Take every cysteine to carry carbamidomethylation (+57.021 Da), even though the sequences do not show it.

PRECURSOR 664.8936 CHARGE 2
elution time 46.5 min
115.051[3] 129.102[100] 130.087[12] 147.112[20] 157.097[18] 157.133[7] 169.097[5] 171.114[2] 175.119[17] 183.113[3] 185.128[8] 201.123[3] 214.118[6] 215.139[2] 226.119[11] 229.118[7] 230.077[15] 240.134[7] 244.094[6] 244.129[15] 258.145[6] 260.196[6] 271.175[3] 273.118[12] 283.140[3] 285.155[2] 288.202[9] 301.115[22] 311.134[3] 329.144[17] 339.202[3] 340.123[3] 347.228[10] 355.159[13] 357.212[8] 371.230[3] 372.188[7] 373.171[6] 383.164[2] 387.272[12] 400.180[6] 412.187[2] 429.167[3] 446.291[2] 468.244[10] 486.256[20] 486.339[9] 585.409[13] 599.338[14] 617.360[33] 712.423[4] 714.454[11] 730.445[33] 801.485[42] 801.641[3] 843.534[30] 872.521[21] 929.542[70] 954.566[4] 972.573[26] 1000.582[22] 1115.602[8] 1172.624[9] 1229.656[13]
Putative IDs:
#1 LDKELIGNVSLK - very high
Chemical formula: C59H105N15O19
Theoretical neutral mass: 1327.7711 Da
Precursor error: +1.2 ppm
Matched intensity: 45%
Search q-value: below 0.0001
Protein match: Translational GTPase TypA (typA, A0ACD4B2Q7)
Order taken from the database: L1-D2, G7-N8
Assignments: [(129.102, "y1-H2O"), (130.087, "y1-NH3"), (147.112, "y1"), (201.123, "a2"), (229.118, "b2"), (260.196, "y2"), (285.155, "internal IGN"), (339.202, "b3-H2O"), (347.228, "y3"), (355.159, "internal DKE-H2O"), (357.212, "b3"), (371.230, "internal KEL"), (373.171, "internal DKE"), (446.291, "y4"), (468.244, "b4-H2O"), (486.256, "b4"), (599.338, "b5"), (617.360, "y6"), (712.423, "b6"), (730.445, "y7"), (843.534, "y8"), (954.566, "y9-H2O"), (972.573, "y9")]
Another precursor seems to contribute: VGGDAGASEVVVLR/2 at m/z 664.86, with b2 157.097, y1 175.119, b3 214.118, y2 288.202, b4 329.144, y3 387.272, b5 400.180, y4 486.339, y5 585.409, y6 714.454, y7 801.485, y8 872.521, y9 929.542, y10 1000.582, y11 1115.602, y12 1172.624

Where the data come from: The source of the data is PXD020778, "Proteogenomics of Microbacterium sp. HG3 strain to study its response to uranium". Species of origin: Microbacterium sp. Sample details: strain: HG3. The proteins had been digested by trypsin. Recorded on Q Exactive HF.